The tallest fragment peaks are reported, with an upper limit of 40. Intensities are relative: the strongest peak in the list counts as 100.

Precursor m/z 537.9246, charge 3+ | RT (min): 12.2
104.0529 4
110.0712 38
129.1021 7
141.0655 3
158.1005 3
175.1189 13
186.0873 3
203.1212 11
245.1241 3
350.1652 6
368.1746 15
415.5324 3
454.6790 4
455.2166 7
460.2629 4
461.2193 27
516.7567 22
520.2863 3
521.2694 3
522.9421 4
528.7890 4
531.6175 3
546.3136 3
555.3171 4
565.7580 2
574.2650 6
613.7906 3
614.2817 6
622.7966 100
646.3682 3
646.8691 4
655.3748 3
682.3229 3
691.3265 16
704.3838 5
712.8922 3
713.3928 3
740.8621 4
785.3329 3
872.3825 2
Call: MVHPDSQELDRER
Confidence in the match: 0.99
Alternative assignments: nothing close
PTMs: none
Chemical formula: C65H106N22O24S
Calculated mass: 1610.7471 Da
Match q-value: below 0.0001
Order taken from the database: S6-D10, R11-E12
What each peak is:
M immonium 104.0529
H immonium 110.0712
y1 175.1189
a2 203.1212
b3-H2O 350.1652
b3 368.1746
y10+++ 415.5324
y3 460.2629
y11+++ 461.2193
y8++ 516.7567
y9-NH3++ 565.7580
y9++ 574.2650
y10-H2O++ 613.7906
y10-NH3++ 614.2817
y10++ 622.7966
y11-H2O++ 682.3229
y11++ 691.3265
y12++ 740.8621

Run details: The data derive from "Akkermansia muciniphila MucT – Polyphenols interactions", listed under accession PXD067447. Species sampled: Akkermansia muciniphila ATCC BAA-835. The sample: strain: MucT (ATCC BAA-835); material: cells; medium: basal medium; treatment: vehicle control; time: 12 h. enzyme=trypsin. MS2 spectra: HCD, acquired on Orbitrap Exploris 480.